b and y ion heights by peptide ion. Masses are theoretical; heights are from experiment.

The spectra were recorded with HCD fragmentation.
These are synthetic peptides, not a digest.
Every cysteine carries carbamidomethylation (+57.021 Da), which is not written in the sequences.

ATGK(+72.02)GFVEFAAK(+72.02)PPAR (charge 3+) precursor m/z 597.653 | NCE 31
172.108; 2 "y3++",
173.092; 4 "b2+",
175.119; 21 "y1+",
220.634; 14 "y4++",
230.114; 11 "b3+",
246.156; 2 "y2+",
317.663; 2 "b6++",
320.692; 4 "y5++",
343.209; 16 "y3+",
356.211; 4 "y6++",
367.198; 1 "b7++",
391.730; 2 "y7++",
430.230; 4 "b4+",
431.719; 1 "b8++",
440.262; 100 "y4+",
465.264; 1 "y8++",
487.251; 2 "b5+",
505.253; 5 "b9++",
576.290; 2 "b11++",
634.320; 7 "b6+",
640.378; 26 "y5+",
681.364; 1 "y12++",
711.415; 47 "y6+",
733.388; 8 "b7+",
773.401; 3 "b14++",
781.422; 1 "y13++",
782.452; 25 "y7+",
862.430; 19 "b8+",
929.520; 7 "y8+",
1009.499; 3 "b9+",
1058.563; 2 "y9+",
1080.536; 3 "b10+",
1151.573; 3 "b11+",
1304.700; 1 "y11+",
1351.689; 1 "b12+",
1361.721; 1 "y12+"

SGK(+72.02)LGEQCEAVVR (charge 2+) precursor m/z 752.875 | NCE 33
145.061; 2 "b2+",
175.119; 33 "y1+",
274.187; 10 "y2+",
345.177; 100 "b3+",
373.256; 6 "y3+",
444.293; 10 "y4+",
458.261; 6 "b4+",
515.282; 2 "b5+",
573.336; 6 "y5+",
709.359; 2 "y12++",
1047.489; 19 "y9+"

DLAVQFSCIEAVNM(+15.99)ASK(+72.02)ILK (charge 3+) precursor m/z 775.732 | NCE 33
147.113; 100 "y1+",
187.144; 57 "y3++",
229.118; 31 "b2+",
260.197; 77 "y2+",
300.155; 11 "b3+",
373.281; 56 "y3+",
1091.613; 14 "y9+"

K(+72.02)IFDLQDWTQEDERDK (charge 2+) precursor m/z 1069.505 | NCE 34
147.113; 12 "y1+",
314.207; 87 "b2+",
418.241; 21 "y3+",
461.276; 36 "b3+",
547.283; 79 "y4+",
576.303; 73 "b4+",
662.310; 32 "y5+",
689.387; 16 "b5+",
791.353; 16 "y6+",
912.905; 24 "y14++",
919.412; 26 "y7+",
932.472; 11 "b7+",
1020.459; 65 "y8+",
1206.539; 100 "y9+",
1321.566; 88 "y10+",
1449.624; 54 "y11+",
1562.708; 44 "y12+",
1677.735; 34 "y13+",
1824.803; 50 "y14+"

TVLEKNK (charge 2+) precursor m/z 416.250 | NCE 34
147.113; 44 "y1+",
201.123; 22 "b2+",
261.156; 3 "y2+",
314.207; 60 "b3+",
443.250; 11 "b4+",
518.293; 100 "y4+",
631.377; 31 "y5+",
730.446; 52 "y6+"

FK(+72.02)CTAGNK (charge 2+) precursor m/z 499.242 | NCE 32
147.113; 36 "y1+",
195.111; 1 "y4++",
261.156; 27 "y2+",
318.177; 41 "y3+",
348.192; 100 "b2+",
369.168; 1 "b6++",
389.214; 39 "y4+",
425.708; 4 "y7++",
490.262; 52 "y5+",
737.329; 6 "b6+"

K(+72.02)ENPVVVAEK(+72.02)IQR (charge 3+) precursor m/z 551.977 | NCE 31
175.119; 91 "y1+",
303.178; 11 "y2+",
320.669; 8 "b5++",
330.166; 12 "b2+",
370.203; 5 "b6++",
416.262; 100 "y3+",
419.737; 2 "b7++",
444.209; 27 "b3+",
455.256; 1 "b8++",
519.777; 4 "b9++",
541.262; 14 "b4+",
616.378; 13 "y4+",
640.330; 20 "b5+",
727.404; 8 "y12++",
739.398; 19 "b6+",
740.406; 9 "b12++",
745.420; 44 "y5+",
816.457; 49 "y6+",
838.467; 1 "b7+",
915.526; 21 "y7+",
1014.594; 14 "y8+"

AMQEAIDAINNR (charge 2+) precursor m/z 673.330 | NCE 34
175.119; 100 "y1+",
203.085; 10 "b2+",
289.162; 10 "y2+",
331.143; 13 "b3+",
403.205; 18 "y3+",
516.289; 10 "y4+",
587.326; 52 "y5+",
702.353; 91 "y6+",
815.437; 54 "y7+",
886.474; 61 "y8+",
1015.517; 51 "y9+",
1143.575; 14 "y10+"

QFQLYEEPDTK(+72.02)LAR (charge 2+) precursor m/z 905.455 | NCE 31
175.119; 45 "y1+",
246.156; 12 "y2+",
276.134; 40 "b2+",
359.240; 6 "y3+",
404.193; 56 "b3+",
517.277; 22 "b4+",
559.356; 10 "y4+",
647.320; 4 "y10++",
660.404; 35 "y5+",
680.340; 1 "b5+",
775.431; 2 "y6+",
809.383; 4 "b6+",
818.399; 1 "b13++",
841.425; 1 "y13++",
872.484; 100 "y7+",
1001.526; 49 "y8+",
1130.569; 65 "y9+",
1293.632; 75 "y10+",
1406.716; 46 "y11+",
1534.775; 16 "y12+",
1681.843; 2 "y13+"

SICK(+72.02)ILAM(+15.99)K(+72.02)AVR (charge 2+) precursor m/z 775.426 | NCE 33
175.119; 100 "y1+",
201.123; 43 "b2+",
274.187; 6 "y2+",
345.224; 7 "y3+",
429.741; 12 "b7++",
545.341; 11 "y4+",
763.413; 19 "y6+",
876.497; 28 "y7+",
989.581; 26 "y8+",
1276.664; 10 "b10+"

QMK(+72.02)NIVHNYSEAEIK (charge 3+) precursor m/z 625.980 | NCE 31
147.113; 100 "y1+",
260.106; 6 "b2+",
260.197; 48 "y2+",
344.178; 12 "b5++",
389.239; 7 "y3+",
545.762; 32 "y9++",
574.265; 15 "b4+",
589.319; 14 "y5+",
595.296; 31 "y10++",
651.838; 10 "y11++",
676.351; 25 "y6+",
687.349; 1 "b5+",
708.859; 12 "y12++",
744.351; 8 "b12++",
808.918; 28 "y13++",
839.415; 10 "y7+",
953.457; 33 "y8+",
1090.516; 29 "y9+",
1189.585; 10 "y10+"